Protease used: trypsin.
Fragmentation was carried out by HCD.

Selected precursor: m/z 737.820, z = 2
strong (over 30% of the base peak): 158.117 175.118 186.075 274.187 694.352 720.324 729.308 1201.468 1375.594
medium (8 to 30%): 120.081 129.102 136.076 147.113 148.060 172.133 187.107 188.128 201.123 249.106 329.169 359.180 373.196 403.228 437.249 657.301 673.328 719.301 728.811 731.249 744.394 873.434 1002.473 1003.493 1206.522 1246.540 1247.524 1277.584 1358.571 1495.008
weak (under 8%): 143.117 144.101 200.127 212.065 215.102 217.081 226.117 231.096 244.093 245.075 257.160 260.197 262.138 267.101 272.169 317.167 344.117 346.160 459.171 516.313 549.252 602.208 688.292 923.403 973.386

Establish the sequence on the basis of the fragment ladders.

In neutral form, the 2+ precursor at m/z 737.820 has a mass of 1473.625 Da.

y ladder, read from the C-terminal end, beginning with water plus a proton (19.018):
y1 175.118: +156.100 = R
y2 274.187: +99.069 = V
y3 403.228: +129.041 = E
y4 516.313: +113.085 = L/I
y6 744.394: +228.081 = a gap consistent with M + P, or N + N
y7 873.434: +129.040 = E
y8 1002.473: +129.039 = E
y10 1246.540: +244.067 = a gap consistent with D + E
y11 1375.594: +129.054 = E
MH+ minus the last y ion: 99.04 = G with the terminal +42.01

b ions, from the N-terminus, starting at a proton (1.007):
b(n) 731.249: +730.242 = a stretch of undetermined residues
b(n) 1201.468: +470.219 = a stretch of undetermined residues
From the final b ion to the full peptide (MH+, water subtracted): 255.15 = a gap consistent with R + V

So far the sequence reads [Acetyl]-GE[gap 244.067]EE[gap 228.081]LEVR, with masses in place of the unread parts. Read L as L or I.

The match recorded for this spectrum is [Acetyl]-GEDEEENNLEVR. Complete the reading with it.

244.067 = DE (calculated 244.070)
228.081 = NN (calculated 228.086)
Total: 1473.622 Da calculated, 1473.625 Da from the precursor.

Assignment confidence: 0.90
Assigned peaks:
175.118,y1
217.081,int. ED-CO
244.093,int. EN
245.075,int. ED
257.160,y2-NH3
274.187,y2
403.228,y3
516.313,y4
688.292,y11++
728.811,p-H2O++
729.308,p-NH3++
731.249,b6
744.394,y6
873.434,y7
1002.473,y8
1201.468,b10
1246.540,y10
1358.571,y11-NH3
1375.594,y11